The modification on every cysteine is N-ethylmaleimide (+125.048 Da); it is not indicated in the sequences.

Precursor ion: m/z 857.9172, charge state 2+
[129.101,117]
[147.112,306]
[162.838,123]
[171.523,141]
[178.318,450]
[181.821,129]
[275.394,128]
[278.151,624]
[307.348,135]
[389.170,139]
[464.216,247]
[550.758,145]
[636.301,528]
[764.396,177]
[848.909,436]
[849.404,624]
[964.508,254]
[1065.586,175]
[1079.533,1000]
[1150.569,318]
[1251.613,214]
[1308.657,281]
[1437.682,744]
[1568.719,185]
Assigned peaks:
ion	m/z
y1	147.112
y2	278.151
y4	464.216
y6	636.301
b6	764.396
b8	964.508
b9	1079.533
b10	1150.569
b11	1251.613
b13	1437.682
b14	1568.719
y1-H2O	129.101
precursor-H2O^2	848.909
precursor-NH3^2	849.404
Candidates, best first:
  RTEITYTVDATGEMK (confident, 99%)
Formula: C72H119N19O27S
Theoretical neutral mass: 1713.8244 Da
Matched intensity: 76%
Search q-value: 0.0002
Residues whose order the peaks leave open: R1-Y6, T7-V8, G12-E13

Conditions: The study covers Yarrowia lipolytica and Rhodotorula toruloides. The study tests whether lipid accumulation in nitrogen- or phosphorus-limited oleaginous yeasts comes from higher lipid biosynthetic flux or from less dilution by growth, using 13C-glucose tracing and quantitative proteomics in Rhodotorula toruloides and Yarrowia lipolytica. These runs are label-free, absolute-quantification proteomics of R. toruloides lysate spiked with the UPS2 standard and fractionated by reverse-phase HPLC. Sample details: strain: IFO0880; material: cells; method: label-free data-dependent acquisition, Orbitrap Fusion Lumos. Protein cleavage by trypsin. Precursor fragmentation: HCD.